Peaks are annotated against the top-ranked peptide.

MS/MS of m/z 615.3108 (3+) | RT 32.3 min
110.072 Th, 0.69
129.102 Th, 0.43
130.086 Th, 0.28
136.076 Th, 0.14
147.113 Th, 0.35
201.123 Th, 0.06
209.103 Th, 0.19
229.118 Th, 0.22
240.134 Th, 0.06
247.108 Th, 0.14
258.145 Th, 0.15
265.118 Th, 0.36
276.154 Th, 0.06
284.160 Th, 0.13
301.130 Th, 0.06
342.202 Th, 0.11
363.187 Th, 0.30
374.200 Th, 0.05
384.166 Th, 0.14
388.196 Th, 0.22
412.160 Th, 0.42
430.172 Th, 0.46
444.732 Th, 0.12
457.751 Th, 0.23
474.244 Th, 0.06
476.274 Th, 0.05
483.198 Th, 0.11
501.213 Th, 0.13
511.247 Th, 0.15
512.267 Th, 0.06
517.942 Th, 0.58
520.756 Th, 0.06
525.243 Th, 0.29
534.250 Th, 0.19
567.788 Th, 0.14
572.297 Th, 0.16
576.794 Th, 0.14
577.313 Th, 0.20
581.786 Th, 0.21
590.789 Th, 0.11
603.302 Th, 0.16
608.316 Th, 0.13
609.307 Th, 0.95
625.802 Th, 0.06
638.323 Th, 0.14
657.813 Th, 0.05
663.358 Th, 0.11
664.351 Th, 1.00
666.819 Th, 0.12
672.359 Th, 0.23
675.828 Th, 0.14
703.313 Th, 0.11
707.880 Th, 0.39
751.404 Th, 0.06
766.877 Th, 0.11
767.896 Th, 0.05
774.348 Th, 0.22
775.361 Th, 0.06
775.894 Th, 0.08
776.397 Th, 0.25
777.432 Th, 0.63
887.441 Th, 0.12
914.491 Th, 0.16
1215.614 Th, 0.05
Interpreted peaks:
110.072 → imm H
129.102 → y1-H2O
130.086 → y1-NH3
136.076 → imm Y
147.113 → y1
201.123 → internal LS
209.103 → internal HA
258.145 → y2-H2O
265.118 → a2
276.154 → y2
301.130 → internal YH
363.187 → y3
412.160 → b3-H2O
430.172 → b3
457.751 → y8²⁺
476.274 → y4
483.198 → b4-H2O
501.213 → b4
517.942 → y14³⁺
525.243 → b9-H2O²⁺
534.250 → b9²⁺
572.297 → y15³⁺
577.313 → y5
581.786 → b10-H2O²⁺
590.789 → b10²⁺
608.316 → y11²⁺
609.307 → prec-H2O³⁺
625.802 → b11-NH3²⁺
663.358 → y12-H2O²⁺
664.351 → y6
672.359 → y12²⁺
675.828 → b12-H2O²⁺
707.880 → y13²⁺
767.896 → y14-NH3²⁺
775.894 → b14-H2O²⁺
776.397 → y14²⁺
777.432 → y7
914.491 → y8
1215.614 → y11
Peptide: EYHAKATEHLSTLSEK
Estimated confidence: 99%
Chemical formula: C80H126N22O28
Calculated monoisotopic mass: 1842.9112 Da
Source protein: Apolipoprotein A-I (APOA1, P02647)

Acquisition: The sample was taken from Homo sapiens. Fragmented using HCD.